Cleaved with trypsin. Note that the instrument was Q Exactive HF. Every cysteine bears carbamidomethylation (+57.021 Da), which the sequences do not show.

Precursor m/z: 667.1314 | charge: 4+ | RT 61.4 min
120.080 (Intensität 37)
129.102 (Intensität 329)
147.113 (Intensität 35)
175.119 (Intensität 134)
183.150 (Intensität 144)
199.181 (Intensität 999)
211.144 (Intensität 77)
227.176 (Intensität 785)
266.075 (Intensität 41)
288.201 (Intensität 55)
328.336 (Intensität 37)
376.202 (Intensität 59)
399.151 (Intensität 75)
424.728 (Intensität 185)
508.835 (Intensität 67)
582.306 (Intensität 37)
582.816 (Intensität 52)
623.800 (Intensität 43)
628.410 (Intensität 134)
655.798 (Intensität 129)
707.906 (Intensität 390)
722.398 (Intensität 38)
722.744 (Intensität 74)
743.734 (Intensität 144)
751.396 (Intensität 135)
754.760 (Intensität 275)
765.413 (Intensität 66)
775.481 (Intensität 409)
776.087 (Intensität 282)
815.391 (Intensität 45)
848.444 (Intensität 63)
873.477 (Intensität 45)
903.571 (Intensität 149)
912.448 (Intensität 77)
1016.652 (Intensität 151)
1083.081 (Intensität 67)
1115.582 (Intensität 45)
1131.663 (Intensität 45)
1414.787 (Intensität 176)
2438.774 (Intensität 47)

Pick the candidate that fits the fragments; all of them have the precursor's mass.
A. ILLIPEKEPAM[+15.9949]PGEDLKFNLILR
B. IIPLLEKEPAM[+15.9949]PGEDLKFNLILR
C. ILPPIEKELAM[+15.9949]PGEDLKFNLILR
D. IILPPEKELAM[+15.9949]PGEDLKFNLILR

D, sequence IILPPEKELAM[+15.9949]PGEDLKFNLILR. Matched b and y fragment ions: 11 for A, 11 for B, 11 for C and 13 for D.

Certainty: 99%
Interpreted peaks: y1 (175.119), y2 (288.201), y5 (628.410), y6 (775.481), y7 (903.571), y8 (1016.652), y8++ (508.835), y12 (1414.787), y12++ (707.906), y15++ (873.477), y19+++ (743.734), y20+++ (776.087), b2 (227.176), a2 (199.181), LP-CO internal (183.150), LP internal (211.144), PGED internal (399.151), imm. F (120.080)